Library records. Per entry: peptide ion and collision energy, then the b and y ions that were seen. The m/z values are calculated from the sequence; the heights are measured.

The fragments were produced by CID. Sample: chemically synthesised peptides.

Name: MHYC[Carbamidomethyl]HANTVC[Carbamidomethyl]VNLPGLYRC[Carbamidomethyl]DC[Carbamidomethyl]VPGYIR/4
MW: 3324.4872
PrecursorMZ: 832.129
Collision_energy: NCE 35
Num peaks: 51
269.107 20 b(2)
457.673 30 b(7)²⁺
458.523 20 b(11)³⁺
486.892 30 y(11)³⁺
508.288 80 y(4)
534.232 20 b(13)³⁺
543.594 20 y(13)³⁺
557.732 120 b(9)²⁺
566.583 20 b(14)³⁺
575.945 70 y(14)³⁺
592.201 30 b(4)
605.341 80 y(5)
613.640 10 y(15)³⁺
637.747 120 b(10)²⁺
677.639 20 b(17)³⁺
687.281 120 b(11)²⁺
704.409 10 y(6)
729.260 30 b(5)
738.020 90 y(18)³⁺
744.302 190 b(12)²⁺
771.043 40 y(19)³⁺
800.297 60 b(6)
800.845 519 b(13)²⁺
804.726 50 y(20)³⁺
814.887 120 y(13)²⁺
821.359 20 b(20)³⁺
849.371 20 b(14)²⁺
863.414 999 y(14)²⁺
864.440 480 y(7)
866.419 30 y(22)³⁺
874.702 10 b(21)³⁺
877.882 30 b(15)²⁺
907.725 20 b(22)³⁺
914.340 30 b(7)
919.956 90 y(15)²⁺
934.424 40 b(16)²⁺
959.083 20 b(24)³⁺
965.449 30 y(24)³⁺
976.977 350 y(16)²⁺
979.467 50 y(8)
1015.387 50 b(8)
1019.803 170 y(25)³⁺
1026.511 160 y(17)²⁺
1065.490 20 y(26)³⁺
1106.527 410 y(18)²⁺
1114.456 60 b(9)
1139.497 20 y(9)
1156.061 60 y(19)²⁺
1206.585 10 y(20)²⁺
1263.606 20 y(21)²⁺
1274.486 10 b(10)

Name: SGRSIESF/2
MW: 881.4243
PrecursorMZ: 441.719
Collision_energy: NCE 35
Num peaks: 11
166.086 500 y(1)
253.118 699 y(2)
301.162 30 b(3)
315.664 40 b(6)²⁺
359.180 160 b(7)²⁺
382.161 90 y(3)
388.194 20 b(4)
501.278 280 b(5)
582.277 10 y(5)
630.321 999 b(6)
717.353 719 b(7)

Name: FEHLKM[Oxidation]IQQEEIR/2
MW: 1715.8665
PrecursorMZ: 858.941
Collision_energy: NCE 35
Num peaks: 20
288.203 136 y(2)
414.177 363 b(3)
417.246 91 y(3)
527.261 318 b(4)
546.288 136 y(4)
652.356 91 y(10)²⁺
655.356 182 b(5)
674.347 136 y(5)
720.885 999 y(11)²⁺
785.406 136 y(12)²⁺
802.392 318 b(6)
915.476 409 b(7)
1043.534 45 b(8)
1062.525 454 y(8)
1171.593 45 b(9)
1190.620 363 y(9)
1300.635 91 b(10)
1303.704 136 y(10)
1429.678 91 b(11)
1542.762 45 b(12)

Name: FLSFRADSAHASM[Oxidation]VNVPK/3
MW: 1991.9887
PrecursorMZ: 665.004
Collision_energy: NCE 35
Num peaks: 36
244.166 145 y(2)
261.160 36 b(2)
343.234 18 y(3)
352.194 18 y(6)²⁺
431.229 36 y(8)²⁺
457.277 54 y(4)
462.732 36 b(8)²⁺
495.260 18 b(4)
498.251 36 b(9)²⁺
499.758 218 y(9)²⁺
535.277 36 y(10)²⁺
556.345 91 y(5)
566.780 345 b(10)²⁺
578.793 182 y(11)²⁺
602.299 327 b(11)²⁺
636.306 200 y(12)²⁺
645.815 999 b(12)²⁺
651.361 109 b(5)
671.825 18 y(13)²⁺
703.381 54 y(6)
719.333 109 b(13)²⁺
722.398 73 b(6)
749.875 54 y(14)²⁺
768.867 127 b(14)²⁺
790.413 218 y(7)
823.409 73 y(15)²⁺
825.888 218 b(15)²⁺
837.425 272 b(7)
861.450 400 y(8)
866.925 291 y(16)²⁺
875.422 708 b(16)²⁺
923.949 127 b(17)²⁺
924.457 73 b(8)
995.495 182 b(9)
998.509 36 y(9)
1132.553 18 b(10)

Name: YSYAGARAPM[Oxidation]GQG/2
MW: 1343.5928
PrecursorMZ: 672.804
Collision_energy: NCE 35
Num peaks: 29
251.103 40 b(2)
261.119 40 y(3)
366.677 10 y(7)²⁺
385.185 10 b(7)²⁺
408.155 30 y(4)
414.166 130 b(3)
430.706 30 y(9)²⁺
466.224 30 y(10)²⁺
469.230 60 b(9)²⁺
485.203 250 b(4)
505.208 779 y(5)
542.225 80 b(5)
547.756 480 y(11)²⁺
571.258 40 b(11)²⁺
576.245 440 y(6)
591.272 110 y(12)²⁺
613.262 90 b(6)
635.288 919 b(12)²⁺
732.346 380 y(7)
769.363 500 b(7)
803.383 170 y(8)
840.400 999 b(8)
860.404 859 y(9)
931.441 340 y(10)
937.453 40 b(9)
1084.488 190 b(10)
1094.505 80 y(11)
1141.510 90 b(11)
1181.537 20 y(12)

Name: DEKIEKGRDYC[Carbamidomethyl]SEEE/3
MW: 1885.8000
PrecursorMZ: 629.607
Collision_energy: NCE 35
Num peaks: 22
245.077 20 b(2)
277.103 20 y(2)
373.172 10 b(3)
478.762 20 b(8)²⁺
486.256 30 b(4)
493.178 30 y(4)
536.275 150 b(9)²⁺
544.203 20 y(8)²⁺
572.714 30 y(9)²⁺
615.298 40 b(5)
617.807 230 b(10)²⁺
636.762 10 y(10)²⁺
653.208 10 y(5)
697.822 120 b(11)²⁺
701.283 30 y(11)²⁺
741.338 50 b(12)²⁺
743.393 20 b(6)
757.825 110 y(12)²⁺
805.859 679 b(13)²⁺
816.272 40 y(6)
821.872 160 y(13)²⁺
870.381 999 b(14)²⁺

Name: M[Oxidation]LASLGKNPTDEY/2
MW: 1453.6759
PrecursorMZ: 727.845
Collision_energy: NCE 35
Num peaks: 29
261.127 140 b(2)
311.124 60 y(2)
332.164 160 b(3)
416.223 10 b(8)²⁺
419.196 70 b(4)
426.151 40 y(3)
433.698 20 y(7)²⁺
515.273 50 b(10)²⁺
518.751 20 y(9)²⁺
527.198 30 y(4)
532.280 170 b(5)
572.787 170 b(11)²⁺
589.301 80 b(6)
597.786 20 y(11)²⁺
624.251 519 y(5)
637.308 999 b(12)²⁺
654.328 20 y(12)²⁺
717.396 130 b(7)
738.294 110 y(6)
831.439 460 b(8)
866.389 90 y(7)
923.411 649 y(8)
928.492 20 b(9)
1029.540 160 b(10)
1036.495 170 y(9)
1123.527 350 y(10)
1144.567 390 b(11)
1194.564 130 y(11)
1273.609 20 b(12)